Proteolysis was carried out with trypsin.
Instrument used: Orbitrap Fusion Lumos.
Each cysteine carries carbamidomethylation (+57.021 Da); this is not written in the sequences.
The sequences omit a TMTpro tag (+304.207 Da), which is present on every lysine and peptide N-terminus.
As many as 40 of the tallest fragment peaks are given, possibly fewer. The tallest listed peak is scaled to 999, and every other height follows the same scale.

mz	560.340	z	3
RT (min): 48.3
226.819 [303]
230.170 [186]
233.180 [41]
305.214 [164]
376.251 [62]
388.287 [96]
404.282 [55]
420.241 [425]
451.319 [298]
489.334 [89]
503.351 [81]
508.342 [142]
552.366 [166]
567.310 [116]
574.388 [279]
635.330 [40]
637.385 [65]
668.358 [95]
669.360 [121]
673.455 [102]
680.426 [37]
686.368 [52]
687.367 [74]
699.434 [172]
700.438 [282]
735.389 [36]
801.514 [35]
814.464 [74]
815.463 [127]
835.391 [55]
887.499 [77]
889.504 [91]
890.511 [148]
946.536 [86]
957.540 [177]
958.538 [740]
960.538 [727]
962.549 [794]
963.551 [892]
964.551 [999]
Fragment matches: 305.214 -> whole tag, 404.282 -> b1, 451.319 -> y1, 503.351 -> b2, 508.342 -> y2, 574.388 -> b3, 673.455 -> b4, 801.514 -> b5
Best match: VVAVQNQQGK (fairly high)
Elemental formula: C61[13C]14H129N17[15N]4O21; Calculated mass: 1678.0023 Da; Backbone bonds with an ion: 7 of 9; Precursor neutral mass: 1677.998 Da